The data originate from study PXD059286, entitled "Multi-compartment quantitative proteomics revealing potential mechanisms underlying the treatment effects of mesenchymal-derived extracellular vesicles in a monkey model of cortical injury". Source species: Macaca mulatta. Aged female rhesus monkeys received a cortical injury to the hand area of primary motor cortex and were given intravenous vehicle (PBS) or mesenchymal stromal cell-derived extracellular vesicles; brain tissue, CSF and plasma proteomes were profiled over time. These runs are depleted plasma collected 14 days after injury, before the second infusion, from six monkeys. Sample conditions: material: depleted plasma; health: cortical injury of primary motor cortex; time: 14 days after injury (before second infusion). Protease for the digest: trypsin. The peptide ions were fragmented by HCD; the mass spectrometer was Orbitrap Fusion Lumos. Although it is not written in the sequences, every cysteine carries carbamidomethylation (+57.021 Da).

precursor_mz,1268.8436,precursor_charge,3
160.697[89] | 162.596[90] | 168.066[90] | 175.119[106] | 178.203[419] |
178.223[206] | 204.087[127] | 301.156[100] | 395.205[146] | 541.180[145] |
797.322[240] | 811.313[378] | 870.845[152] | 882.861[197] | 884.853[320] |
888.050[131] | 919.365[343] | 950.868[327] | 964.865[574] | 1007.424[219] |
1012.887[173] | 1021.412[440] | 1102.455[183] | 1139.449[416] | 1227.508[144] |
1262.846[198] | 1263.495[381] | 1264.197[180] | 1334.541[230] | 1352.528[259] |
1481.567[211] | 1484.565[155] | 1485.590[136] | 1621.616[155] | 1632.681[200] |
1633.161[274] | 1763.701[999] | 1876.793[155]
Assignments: y1 175.119 | y3 395.205 | y9 1102.455 | y11 1352.528 | y12 1481.567 | y15 1763.701 | y16 1876.793 | y27^2+ 1632.681 | b4 541.180 | b9 1139.449 | b12 1484.565 | b13 1621.616 | b13^2+ 811.313 | b14^2+ 884.853 | b15^2+ 964.865 | b16^2+ 1021.412 | y11-H2O 1334.541 | b16-NH3^2+ 1012.887 | p-H2O^3+ 1262.846
What it could be:
* NECHPERTDGCQHFCLPGQESYTCSCAQGYR (highly likely, 90%)
Modified residues: only the fixed ones | Formula: C153H226N50O55S5 | Error: +1.6 ppm